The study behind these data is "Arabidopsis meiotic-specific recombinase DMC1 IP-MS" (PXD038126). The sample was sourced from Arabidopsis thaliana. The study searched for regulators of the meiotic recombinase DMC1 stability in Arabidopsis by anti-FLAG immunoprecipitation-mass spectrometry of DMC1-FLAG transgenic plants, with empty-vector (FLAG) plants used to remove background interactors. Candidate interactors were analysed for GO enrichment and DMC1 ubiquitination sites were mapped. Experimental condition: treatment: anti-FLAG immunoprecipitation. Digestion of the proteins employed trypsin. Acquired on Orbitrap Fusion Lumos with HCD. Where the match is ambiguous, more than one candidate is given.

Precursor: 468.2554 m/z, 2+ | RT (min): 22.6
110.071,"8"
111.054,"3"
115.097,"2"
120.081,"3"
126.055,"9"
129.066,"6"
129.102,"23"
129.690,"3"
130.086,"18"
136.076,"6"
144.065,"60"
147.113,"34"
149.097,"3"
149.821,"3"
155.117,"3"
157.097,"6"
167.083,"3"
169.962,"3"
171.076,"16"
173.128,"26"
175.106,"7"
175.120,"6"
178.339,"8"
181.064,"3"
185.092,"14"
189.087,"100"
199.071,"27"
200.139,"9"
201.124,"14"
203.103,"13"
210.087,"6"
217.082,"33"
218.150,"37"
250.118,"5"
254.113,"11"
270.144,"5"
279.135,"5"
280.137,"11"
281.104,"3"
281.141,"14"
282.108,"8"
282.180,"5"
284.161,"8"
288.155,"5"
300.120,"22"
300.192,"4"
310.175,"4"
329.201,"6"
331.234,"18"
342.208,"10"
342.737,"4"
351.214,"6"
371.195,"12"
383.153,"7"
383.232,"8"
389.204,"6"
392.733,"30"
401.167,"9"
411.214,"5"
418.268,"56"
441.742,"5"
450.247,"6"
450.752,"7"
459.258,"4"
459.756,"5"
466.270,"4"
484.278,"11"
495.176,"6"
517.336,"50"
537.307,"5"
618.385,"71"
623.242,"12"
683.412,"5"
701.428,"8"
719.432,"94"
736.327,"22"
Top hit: DTTTVSLAK
Certainty: 0.99
Calculated mass: 934.4971 Da
Mass error: -0.9 ppm
Bonds covered: 7 of 8
Identified fragments:
| m/z | ion |
|---|---|
| 147.11 | y1 |
| 218.15 | y2 |
| 331.23 | y3 |
| 418.27 | y4 |
| 517.34 | y5 |
| 618.39 | y6 |
| 719.43 | y7 |
| 217.08 | b2 |
| 129.10 | y1-H2O |
| 130.09 | y1-NH3 |
| 200.14 | y2-H2O |
| 201.12 | y2-NH3 |
| 701.43 | y7-H2O |
| 351.21 | y7-H2O²⁺ |
| 199.07 | b2-H2O |
| 300.12 | b3-H2O |
| 401.17 | b4-H2O |
| 189.09 | a2 |
| 185.09 | int(TT-H2O) |
| 203.10 | int(TT) |
| 270.14 | int(TVS-H2O) |
| 282.18 | int(VSL-H2O) |
| 288.16 | int(TVS) |
| 300.19 | int(VSL) |
| 389.20 | int(TTVS) |